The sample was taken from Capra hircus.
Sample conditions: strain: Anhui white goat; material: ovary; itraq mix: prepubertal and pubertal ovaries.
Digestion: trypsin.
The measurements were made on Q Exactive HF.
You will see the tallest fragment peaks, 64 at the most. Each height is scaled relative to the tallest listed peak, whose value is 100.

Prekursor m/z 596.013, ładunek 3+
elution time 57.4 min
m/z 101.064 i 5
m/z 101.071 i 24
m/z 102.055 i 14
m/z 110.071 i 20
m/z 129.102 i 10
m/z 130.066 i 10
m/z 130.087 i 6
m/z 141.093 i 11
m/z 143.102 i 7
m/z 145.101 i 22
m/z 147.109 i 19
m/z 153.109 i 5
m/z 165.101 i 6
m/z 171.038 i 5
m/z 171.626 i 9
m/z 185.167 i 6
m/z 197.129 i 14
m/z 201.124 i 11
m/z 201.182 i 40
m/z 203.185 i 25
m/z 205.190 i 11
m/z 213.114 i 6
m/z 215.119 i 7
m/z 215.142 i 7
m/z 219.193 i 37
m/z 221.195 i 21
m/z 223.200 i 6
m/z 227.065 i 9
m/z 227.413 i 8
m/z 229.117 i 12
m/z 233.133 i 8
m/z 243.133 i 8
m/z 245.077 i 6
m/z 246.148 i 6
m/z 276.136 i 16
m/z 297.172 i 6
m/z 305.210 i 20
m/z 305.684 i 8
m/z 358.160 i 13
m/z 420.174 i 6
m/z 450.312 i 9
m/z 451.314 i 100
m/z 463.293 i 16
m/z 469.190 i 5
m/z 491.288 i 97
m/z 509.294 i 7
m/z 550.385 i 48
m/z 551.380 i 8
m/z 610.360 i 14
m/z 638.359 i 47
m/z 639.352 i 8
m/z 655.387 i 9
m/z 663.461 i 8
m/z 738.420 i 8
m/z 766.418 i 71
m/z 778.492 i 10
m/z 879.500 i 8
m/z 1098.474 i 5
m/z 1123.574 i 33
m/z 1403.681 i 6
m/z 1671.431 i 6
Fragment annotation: 451.314 = y1 +K(itraq8), 550.385 = y2 +V, 663.461 = y3 +L, 778.492 = y4 +D, 491.288 = b1 +(itraq8)-W, 638.359 = b2 +F, 766.418 = b3 +Q, 879.500 = b4 +L, 1123.574 = b6 +ED, 463.293 = a1, 610.360 = a2, 738.420 = a3, 201.124 = int(DL-CO), 227.065 = int(ED-H2O), 229.117 = int(DL), 243.133 = int(LE), 245.077 = int(ED), 276.136 = int(FQ), 358.160 = int(LED), 101.071 = Q immonium, 102.055 = E immonium, 305.210 = whole tag
Proposed peptides: {"(itraq8)-WFQLEDLVK(itraq8)": "high"}
PTMs: an iTRAQ 8-plex tag on the N-terminus and an iTRAQ 8-plex tag on K9
Elemental formula: C71[13C]14H132N18[15N]2O21
Calculated mass: 1785.0286 Da
Matched intensity: 59%
Bonds covered: 8 of 8
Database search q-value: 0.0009
Organism: Capra hircus
Residues whose order the peaks leave open: none